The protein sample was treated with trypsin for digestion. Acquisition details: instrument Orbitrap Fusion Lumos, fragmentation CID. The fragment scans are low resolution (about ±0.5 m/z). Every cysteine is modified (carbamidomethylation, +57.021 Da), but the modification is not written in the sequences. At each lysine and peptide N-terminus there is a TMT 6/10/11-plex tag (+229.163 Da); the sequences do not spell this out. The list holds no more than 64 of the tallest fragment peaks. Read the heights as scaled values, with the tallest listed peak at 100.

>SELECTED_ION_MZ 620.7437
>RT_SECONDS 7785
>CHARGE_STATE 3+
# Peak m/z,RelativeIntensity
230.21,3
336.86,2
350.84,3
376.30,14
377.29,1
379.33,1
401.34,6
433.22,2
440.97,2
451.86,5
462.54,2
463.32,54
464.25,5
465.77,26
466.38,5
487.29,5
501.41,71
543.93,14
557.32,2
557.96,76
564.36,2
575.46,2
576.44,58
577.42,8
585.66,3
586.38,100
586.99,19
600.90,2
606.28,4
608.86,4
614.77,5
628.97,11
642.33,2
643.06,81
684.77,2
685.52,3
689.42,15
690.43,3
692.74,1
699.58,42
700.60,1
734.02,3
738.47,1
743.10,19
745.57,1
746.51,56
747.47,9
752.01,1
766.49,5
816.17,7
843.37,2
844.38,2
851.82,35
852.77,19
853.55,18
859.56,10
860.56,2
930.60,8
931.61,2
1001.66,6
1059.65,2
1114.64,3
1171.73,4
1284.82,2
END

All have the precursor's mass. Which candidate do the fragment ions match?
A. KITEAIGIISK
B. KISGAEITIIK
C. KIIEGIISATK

A fits best. A count of matched b and y ions gives 23 for A, 7 for B and 7 for C.

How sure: almost certain
Explained peaks: b2 2+ = 350.84, y1 = 376.30, y1 iso1 = 377.29, b3 2+ = 401.34, y2 = 463.32, y2 iso1 = 464.25, y7 2+ or b4 2+ = 465.77, b5 2+ = 501.41, b6 2+ = 557.96, y3 = 576.44, y3 iso1 = 577.42, b7 2+ = 586.38, parent-H2O 3+ = 614.77, b8 2+ = 643.06, y4 = 689.42, b9 2+ = 699.58, b10-H2O 2+ = 734.02, b10 2+ = 743.10, y5 = 746.51, y5 iso1 = 747.47, y6 = 859.56, y6 iso1 = 860.56, y7 or b4 = 930.60, b5 = 1001.66, y8 = 1059.65, b6 = 1114.64, b7 = 1171.73, b8 = 1284.82